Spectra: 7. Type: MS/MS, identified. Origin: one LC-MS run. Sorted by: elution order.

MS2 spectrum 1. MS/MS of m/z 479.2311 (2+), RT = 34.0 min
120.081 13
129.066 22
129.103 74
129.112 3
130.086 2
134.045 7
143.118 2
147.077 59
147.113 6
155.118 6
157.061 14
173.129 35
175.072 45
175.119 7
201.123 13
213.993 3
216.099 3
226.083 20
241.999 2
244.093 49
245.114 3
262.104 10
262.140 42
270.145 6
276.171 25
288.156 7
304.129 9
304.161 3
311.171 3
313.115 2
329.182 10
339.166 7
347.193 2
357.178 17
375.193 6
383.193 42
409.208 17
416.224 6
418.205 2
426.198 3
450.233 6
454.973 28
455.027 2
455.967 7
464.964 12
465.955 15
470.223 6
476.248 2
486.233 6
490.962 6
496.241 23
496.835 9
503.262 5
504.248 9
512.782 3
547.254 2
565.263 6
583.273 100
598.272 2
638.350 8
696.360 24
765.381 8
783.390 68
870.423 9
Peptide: SSSISSFKD
Chance of being right: 99%
Alternatives: none
Formula: C40H64N10O17
Protein match: Plastin-2 (LCP1, P13796)
Protein positions: 535-543
Order taken from the database: none
Annotation: 134.05 y1+, 262.14 y2+, 409.21 y3+, 496.24 y4+, 583.27 y5+, 696.36 y6+, 783.39 y7+, 870.42 y8+, 175.07 b2+, 262.10 b3+, 245.11 y2-NH3+, 565.26 y5-H2O+, 765.38 y7-H2O+, 383.19 y7-H2O++, 157.06 b2-H2O+, 244.09 b3-H2O+, 357.18 b4-H2O+, 147.08 a2+, 470.22 p-H2O++, 173.13 internal SI-CO, 201.12 internal SI, 270.15 internal SSI-H2O, 276.17 internal FK, 288.16 internal SSI, 450.23 internal SSFK, 120.08 imm(F)

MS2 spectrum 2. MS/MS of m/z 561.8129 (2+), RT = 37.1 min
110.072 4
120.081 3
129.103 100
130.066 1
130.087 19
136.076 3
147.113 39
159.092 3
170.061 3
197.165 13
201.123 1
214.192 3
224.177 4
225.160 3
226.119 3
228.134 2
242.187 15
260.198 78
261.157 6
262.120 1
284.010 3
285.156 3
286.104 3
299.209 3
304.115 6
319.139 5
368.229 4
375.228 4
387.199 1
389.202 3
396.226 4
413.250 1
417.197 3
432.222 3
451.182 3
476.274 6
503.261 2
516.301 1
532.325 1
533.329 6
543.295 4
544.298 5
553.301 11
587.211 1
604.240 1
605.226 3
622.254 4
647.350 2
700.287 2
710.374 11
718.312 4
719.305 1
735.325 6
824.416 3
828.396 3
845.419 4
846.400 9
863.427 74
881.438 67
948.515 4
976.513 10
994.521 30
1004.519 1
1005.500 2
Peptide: KIGNFSTDIK
Chance of being right: 99%
Alternatives: none
Formula: C50H83N13O16
Protein match: Plastin-2 (LCP1, P13796)
Protein positions: 285-294
Order taken from the database: F5-S6
Annotation: 147.11 y1+, 260.20 y2+, 375.23 y3+, 476.27 y4+, 710.37 y6+, 824.42 y7+, 881.44 y8+, 994.52 y9+, 242.19 b2+, 299.21 b3+, 413.25 b4+, 647.35 b6+, 863.43 b8+, 432.22 b8++, 976.51 b9+, 129.10 y1-H2O+, 130.09 y1-NH3+, 224.18 b2-H2O+, 225.16 b2-NH3+, 396.23 b4-NH3+, 543.30 b5-NH3+, 845.42 b8-H2O+, 846.40 b8-NH3+, 214.19 a2+, 948.52 a9+, 553.30 p-NH3++, 262.12 internal NF, 285.16 internal IGN, 286.10 internal STD-H2O, 304.12 internal STD, 319.14 internal GNF, 417.20 internal STDI, 451.18 internal FSTD, 120.08 imm(F)

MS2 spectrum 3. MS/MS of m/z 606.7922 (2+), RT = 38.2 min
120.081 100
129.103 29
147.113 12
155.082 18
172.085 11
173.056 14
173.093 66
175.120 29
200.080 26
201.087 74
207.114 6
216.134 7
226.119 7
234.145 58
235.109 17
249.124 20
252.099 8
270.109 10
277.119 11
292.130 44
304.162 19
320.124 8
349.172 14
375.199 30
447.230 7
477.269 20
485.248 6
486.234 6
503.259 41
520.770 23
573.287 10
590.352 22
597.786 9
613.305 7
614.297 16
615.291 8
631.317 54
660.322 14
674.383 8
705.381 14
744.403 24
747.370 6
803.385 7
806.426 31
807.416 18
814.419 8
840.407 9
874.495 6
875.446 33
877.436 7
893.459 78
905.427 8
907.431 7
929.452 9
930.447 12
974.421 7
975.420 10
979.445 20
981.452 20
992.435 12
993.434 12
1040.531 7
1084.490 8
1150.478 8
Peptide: GN(deam)FSTDIKDSK
Chance of being right: 99%
Alternatives: none
Formula: C51H81N13O21
Protein match: Plastin-2 (LCP1, P13796)
Protein positions: 287-297
Order taken from the database: G1-N2
Annotation: 147.11 y1+, 234.15 y2+, 349.17 y3+, 477.27 y4+, 590.35 y5+, 705.38 y6+, 806.43 y7+, 893.46 y8+, 447.23 y8++, 1040.53 y9+, 520.77 y9++, 173.06 b2+, 320.12 b3+, 979.45 b9+, 129.10 y1-H2O+, 216.13 y2-H2O+, 875.45 y8-H2O+, 292.13 a3+, 597.79 p-H2O++, 207.11 internal FS-CO, 235.11 internal FS, 120.08 imm(F)

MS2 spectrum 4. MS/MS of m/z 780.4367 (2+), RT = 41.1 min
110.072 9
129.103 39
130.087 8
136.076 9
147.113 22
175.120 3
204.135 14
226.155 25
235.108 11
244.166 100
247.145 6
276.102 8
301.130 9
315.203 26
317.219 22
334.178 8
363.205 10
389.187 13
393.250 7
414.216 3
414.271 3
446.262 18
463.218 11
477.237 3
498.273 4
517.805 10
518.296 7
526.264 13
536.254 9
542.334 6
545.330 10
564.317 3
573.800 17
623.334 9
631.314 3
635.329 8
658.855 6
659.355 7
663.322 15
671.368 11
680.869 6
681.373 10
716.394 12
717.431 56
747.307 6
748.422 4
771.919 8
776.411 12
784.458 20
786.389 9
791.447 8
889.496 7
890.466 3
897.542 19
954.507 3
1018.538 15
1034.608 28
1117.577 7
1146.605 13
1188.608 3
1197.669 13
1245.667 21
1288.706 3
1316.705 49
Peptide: KAYYHLLEQVAPK
Chance of being right: 99%
Alternatives: none
Formula: C74H114N18O19
Protein match: Plastin-2 (LCP1, P13796)
Protein positions: 297-309
Order taken from the database: none
Annotation: 147.11 y1+, 244.17 y2+, 315.20 y3+, 414.27 y4+, 542.33 y5+, 671.37 y6+, 784.46 y7+, 897.54 y8+, 1034.61 y9+, 517.81 y9++, 1197.67 y10+, 680.87 y11++, 716.39 y12++, 363.21 b3+, 526.26 b4+, 663.32 b5+, 776.41 b6+, 889.50 b7+, 1018.54 b8+, 1146.61 b9+, 573.80 b9++, 1245.67 b10+, 623.33 b10++, 1316.71 b11+, 658.86 b11++, 129.10 y1-H2O+, 130.09 y1-NH3+, 226.16 y2-H2O+, 498.27 a4+, 635.33 a5+, 1288.71 a11+, 771.92 p-NH3++, 235.11 internal AY, 301.13 internal YH, 414.22 internal YHL, 110.07 imm(H), 136.08 imm(Y), 659.36 b11++ isotope, 681.37 y11++ isotope

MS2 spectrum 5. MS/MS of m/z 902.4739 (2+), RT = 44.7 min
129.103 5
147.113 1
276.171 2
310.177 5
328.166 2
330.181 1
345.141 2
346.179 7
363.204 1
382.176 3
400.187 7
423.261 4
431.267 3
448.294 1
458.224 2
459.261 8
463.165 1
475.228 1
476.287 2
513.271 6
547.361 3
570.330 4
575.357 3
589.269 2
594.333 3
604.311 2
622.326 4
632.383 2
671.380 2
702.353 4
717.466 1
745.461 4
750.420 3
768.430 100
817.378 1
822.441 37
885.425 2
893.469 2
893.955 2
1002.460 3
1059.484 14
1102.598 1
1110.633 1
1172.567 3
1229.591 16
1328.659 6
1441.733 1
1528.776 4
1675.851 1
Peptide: KFSLVGIGGQDLNEGNR
Chance of being right: 99%
Alternatives: none
Formula: C77H126N24O26
Protein match: Plastin-2 (LCP1, P13796)
Protein positions: 472-488
Order taken from the database: G9-Q10, E14-R17
Annotation: 475.23 y4+, 589.27 y5+, 702.35 y6+, 817.38 y7+, 1002.46 y9+, 1059.48 y10+, 1172.57 y11+, 1229.59 y12+, 1328.66 y13+, 1441.73 y14+, 1528.78 y15+, 1675.85 y16+, 276.17 b2+, 363.20 b3+, 476.29 b4+, 575.36 b5+, 632.38 b6+, 745.46 b7+, 1102.60 b11+, 459.26 b4-NH3+, 448.29 a4+, 547.36 a5+, 717.47 a7+, 893.47 p-H2O++, 893.96 p-NH3++

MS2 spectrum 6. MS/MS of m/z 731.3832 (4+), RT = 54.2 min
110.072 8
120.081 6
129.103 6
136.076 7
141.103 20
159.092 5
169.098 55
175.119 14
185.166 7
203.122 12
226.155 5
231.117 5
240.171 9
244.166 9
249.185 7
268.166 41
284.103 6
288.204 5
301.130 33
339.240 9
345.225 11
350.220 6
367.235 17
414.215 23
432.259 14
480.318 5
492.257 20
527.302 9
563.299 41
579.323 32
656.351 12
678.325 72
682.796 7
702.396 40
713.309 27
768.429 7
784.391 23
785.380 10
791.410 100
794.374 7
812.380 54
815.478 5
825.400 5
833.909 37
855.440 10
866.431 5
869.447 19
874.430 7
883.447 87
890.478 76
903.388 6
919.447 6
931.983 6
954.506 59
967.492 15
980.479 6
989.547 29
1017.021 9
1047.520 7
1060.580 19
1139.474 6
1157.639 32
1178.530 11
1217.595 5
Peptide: YHLLEQVAPKGDEEGVPAVVIDMSGLR
Chance of being right: 99%
Alternatives: none
Formula: C129H208N34O41S
Protein match: Plastin-2 (LCP1, P13796)
Protein positions: 300-326
Order taken from the database: Y1-H2, E5-A8, P9-G15
Annotation: 175.12 y1+, 288.20 y2+, 345.23 y3+, 432.26 y4+, 563.30 y5+, 678.33 y6+, 791.41 y7+, 890.48 y8+, 989.55 y9+, 1060.58 y10+, 1157.64 y11+, 579.32 y11++, 656.35 y25++++, 301.13 b2+, 414.22 b3+, 527.30 b4+, 954.51 b8+, 833.91 b15++, 883.45 b16++, 967.49 b18++, 1017.02 b19++, 825.40 b15-NH3++, 874.43 b16-H2O++, 141.10 internal AP-CO, 169.10 internal AP, 226.16 internal PK, 268.17 internal VAP, 367.24 internal VPAV, 480.32 internal PAVVI, 110.07 imm(H), 136.08 imm(Y)

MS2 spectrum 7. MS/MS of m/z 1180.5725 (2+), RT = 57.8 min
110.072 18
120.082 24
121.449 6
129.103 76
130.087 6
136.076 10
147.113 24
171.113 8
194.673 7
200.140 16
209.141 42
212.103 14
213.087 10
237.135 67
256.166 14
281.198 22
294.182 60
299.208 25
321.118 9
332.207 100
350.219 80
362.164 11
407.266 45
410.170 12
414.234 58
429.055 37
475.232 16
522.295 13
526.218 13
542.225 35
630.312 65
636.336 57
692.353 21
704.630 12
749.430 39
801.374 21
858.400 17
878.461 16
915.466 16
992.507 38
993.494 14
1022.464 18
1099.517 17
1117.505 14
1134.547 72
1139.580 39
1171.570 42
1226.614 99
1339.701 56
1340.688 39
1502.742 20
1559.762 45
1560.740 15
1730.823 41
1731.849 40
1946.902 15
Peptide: AKVDTDGNGYISFNELNDLFK
Chance of being right: 99%
Alternatives: none
Formula: C105H158N26O36
Protein match: Plastin-2 (LCP1, P13796)
Protein positions: 19-39
Order taken from the database: A1-K2, T5-D6, G7-N8
Annotation: 147.11 y1+, 294.18 y2+, 407.27 y3+, 522.30 y4+, 636.34 y5+, 749.43 y6+, 878.46 y7+, 992.51 y8+, 1139.58 y9+, 1226.61 y10+, 1339.70 y11+, 1502.74 y12+, 1559.76 y13+, 1730.82 y15+, 1946.90 y17+, 200.14 b2+, 299.21 b3+, 414.23 b4+, 630.31 b6+, 801.37 b8+, 858.40 b9+, 1134.55 b11+, 129.10 y1-H2O+, 130.09 y1-NH3+, 1022.46 y18-H2O++, 281.20 b3-H2O+, 1117.51 b11-NH3+, 1171.57 p-H2O++, 120.08 imm(F), 136.08 imm(Y)

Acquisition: The sample material stems from Homo sapiens. The spectra were recorded with HCD fragmentation.